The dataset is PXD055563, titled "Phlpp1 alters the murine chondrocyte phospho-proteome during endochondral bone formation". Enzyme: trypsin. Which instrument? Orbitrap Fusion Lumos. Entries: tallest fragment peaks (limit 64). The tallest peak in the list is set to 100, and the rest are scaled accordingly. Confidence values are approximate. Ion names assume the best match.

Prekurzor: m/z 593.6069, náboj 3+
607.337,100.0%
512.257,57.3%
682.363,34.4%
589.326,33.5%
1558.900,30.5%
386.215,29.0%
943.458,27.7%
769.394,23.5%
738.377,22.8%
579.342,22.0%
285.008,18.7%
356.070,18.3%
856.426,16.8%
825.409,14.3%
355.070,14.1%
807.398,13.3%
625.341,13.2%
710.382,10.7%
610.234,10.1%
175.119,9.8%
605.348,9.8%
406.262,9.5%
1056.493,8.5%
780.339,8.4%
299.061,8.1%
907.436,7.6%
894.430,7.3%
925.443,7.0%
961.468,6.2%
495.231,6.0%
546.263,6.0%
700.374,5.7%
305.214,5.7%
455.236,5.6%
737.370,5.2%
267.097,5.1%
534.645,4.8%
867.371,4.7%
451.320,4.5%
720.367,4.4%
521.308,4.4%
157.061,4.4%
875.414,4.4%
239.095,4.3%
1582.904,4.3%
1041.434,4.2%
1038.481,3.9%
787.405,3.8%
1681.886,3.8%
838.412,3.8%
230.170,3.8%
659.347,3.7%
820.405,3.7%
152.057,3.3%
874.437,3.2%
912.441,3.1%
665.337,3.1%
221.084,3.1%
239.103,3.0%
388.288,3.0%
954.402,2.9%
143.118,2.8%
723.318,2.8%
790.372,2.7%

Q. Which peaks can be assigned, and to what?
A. 175.119 = y1, 305.214 = whole tag, 386.215 = y3, 406.262 = b1, 455.236 = y4-H3PO4, 512.257 = y5-H3PO4, 579.342 = a3, 589.326 = b3-H2O, 607.337 = b3, 610.234 = y5, 625.341 = y6-H3PO4, 682.363 = y7-H3PO4, 710.382 = a4, 720.367 = b4-H2O, 723.318 = y6, 738.377 = b4, 769.394 = y8-H3PO4, 780.339 = y7, 807.398 = b5-H2O, 825.409 = b5, 856.426 = y9-H3PO4, 867.371 = y8, 894.430 = b6-H2O, 912.441 = b6, 943.458 = y10-H3PO4, 954.402 = y9, 1038.481 = b8-H2O, 1041.434 = y10, 1056.493 = b8

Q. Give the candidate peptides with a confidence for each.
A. [TMTpro]-TNSMSSSGLGS[Phospho]PNR (prob. 99%)

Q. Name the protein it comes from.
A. CCR4-NOT transcription complex subunit 2 (Cnot2, Q8C5L3), residues 155 to 168.

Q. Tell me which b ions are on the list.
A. b1, b3, b4, b5, b6 and b8.